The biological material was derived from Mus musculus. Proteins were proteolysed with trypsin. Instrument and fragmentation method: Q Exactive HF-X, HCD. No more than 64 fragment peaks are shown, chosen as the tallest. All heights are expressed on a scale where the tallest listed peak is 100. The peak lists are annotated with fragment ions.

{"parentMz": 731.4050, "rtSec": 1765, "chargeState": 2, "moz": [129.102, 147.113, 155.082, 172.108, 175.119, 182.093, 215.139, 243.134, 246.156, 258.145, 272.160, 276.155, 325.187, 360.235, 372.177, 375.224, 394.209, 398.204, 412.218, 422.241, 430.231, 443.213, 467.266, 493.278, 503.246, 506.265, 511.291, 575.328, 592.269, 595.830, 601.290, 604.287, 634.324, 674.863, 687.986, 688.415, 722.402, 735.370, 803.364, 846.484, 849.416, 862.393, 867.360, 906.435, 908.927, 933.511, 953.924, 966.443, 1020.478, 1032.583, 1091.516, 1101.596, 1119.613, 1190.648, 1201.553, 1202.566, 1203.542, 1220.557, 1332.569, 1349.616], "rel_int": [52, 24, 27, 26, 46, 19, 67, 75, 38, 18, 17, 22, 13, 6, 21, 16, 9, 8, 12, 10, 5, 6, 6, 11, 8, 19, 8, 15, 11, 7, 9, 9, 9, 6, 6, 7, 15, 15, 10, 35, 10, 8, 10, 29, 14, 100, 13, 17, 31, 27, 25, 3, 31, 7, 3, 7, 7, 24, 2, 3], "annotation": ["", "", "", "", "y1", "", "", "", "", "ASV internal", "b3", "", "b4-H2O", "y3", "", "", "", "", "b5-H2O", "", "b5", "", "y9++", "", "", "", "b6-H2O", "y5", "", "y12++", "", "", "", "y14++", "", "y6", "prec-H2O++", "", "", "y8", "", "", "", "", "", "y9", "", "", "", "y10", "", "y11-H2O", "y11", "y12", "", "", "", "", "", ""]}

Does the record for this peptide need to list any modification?
Modifications to report: none.

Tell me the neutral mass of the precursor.
Mass (neutral) 1460.795 Da, computed as (m/z − 1.00728) × 2.

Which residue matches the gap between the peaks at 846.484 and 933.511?
It works out to 87.027, which fits serine (S) (residue mass 87.032).

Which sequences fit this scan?
LGTASVSGTITNGKR - 99%

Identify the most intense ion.
m/z: 933.511 | Ion: y9 | Description: the last 9 residues (SGTITNGKR), charge 1+